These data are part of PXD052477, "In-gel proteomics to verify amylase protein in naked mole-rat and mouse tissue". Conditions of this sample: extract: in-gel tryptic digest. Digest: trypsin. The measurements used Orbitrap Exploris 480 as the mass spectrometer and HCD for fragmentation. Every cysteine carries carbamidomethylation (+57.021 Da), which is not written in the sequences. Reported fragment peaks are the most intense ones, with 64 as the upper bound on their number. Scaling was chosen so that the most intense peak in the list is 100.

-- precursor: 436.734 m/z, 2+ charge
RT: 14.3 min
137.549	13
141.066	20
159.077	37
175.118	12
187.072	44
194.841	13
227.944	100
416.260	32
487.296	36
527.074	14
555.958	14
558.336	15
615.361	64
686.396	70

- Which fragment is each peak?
  159.077  a2
175.118  y1
187.072  b2
416.260  y3
487.296  y4
558.336  y5
615.361  y6
686.396  y7

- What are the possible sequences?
  GEAGAALQR (prob. 0.99)

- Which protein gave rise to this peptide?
  Tripartite motif-containing protein 72 (GW7_05122, G5BYC2, Heterocephalus glaber), residues 524 to 532 (other genes whose proteins hold it: 1).

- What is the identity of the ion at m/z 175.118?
  That's y1 at m/z 175.118, in other words the last residue (R), charge 1+.

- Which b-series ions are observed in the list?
  b2.

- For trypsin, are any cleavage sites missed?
  No missed cleavages.